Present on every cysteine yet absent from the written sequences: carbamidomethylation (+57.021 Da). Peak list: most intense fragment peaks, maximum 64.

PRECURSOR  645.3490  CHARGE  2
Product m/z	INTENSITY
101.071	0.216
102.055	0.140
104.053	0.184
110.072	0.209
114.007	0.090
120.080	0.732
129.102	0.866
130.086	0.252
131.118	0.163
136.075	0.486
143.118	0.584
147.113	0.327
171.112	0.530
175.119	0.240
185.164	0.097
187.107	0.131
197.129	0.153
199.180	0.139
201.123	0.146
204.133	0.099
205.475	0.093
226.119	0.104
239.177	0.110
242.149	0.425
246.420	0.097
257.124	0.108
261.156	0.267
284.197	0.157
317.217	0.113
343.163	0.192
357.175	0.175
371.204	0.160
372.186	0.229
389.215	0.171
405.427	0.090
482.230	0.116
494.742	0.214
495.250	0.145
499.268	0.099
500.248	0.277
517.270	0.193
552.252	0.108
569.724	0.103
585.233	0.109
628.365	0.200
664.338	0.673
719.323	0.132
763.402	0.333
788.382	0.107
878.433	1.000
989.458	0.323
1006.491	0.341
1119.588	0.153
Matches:
1. GLLQDVFQQNK (prob. 0.99)
Modifications: none; Calculated monoisotopic mass: 1288.6776 Da; Mass error: +4.6 ppm; Intensity explained: 69%; From protein: Probable licABCH operon regulator (BATR1942_17255, A0ABM5M2B9); Location: 74-84; Species: Bacillus atrophaeus; Measured neutral mass: 1288.683 Da; Order not fixed by the main ion series: G1-L2
Fragment annotation:
- imm Q, 101.071
- imm F, 120.080
- y1-H2O, 129.102
- y1-NH3, 130.086
- a2, 143.118
- y1, 147.113
- b2, 171.112
- internal-LQ, 242.149
- internal-QQ, 257.124
- y2, 261.156
- b3, 284.197
- internal-QDV, 343.163
- internal-LQD, 357.175
- y3-H2O, 371.204
- y3-NH3, 372.186
- y3, 389.215
- y8-H2O^2, 494.742
- y4-NH3, 500.248
- y4, 517.270
- y5, 664.338
- y6, 763.402
- y7, 878.433
- y8-NH3, 989.458
- y8, 1006.491
- y9, 1119.588

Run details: The sample was sourced from Bacillus atrophaeus ATCC 9372. Spore proteins briefly migrated on SDS-PAGE, excised as a single band, trypsin digested, and analysed by LC-MS/MS on a Q Exactive HF. Conditions of this sample: strain: ATCC 9372; material: spores; extract: SDS-PAGE single band, trypsin digest. enzyme=trypsin. For these measurements the instrument was Q Exactive HF.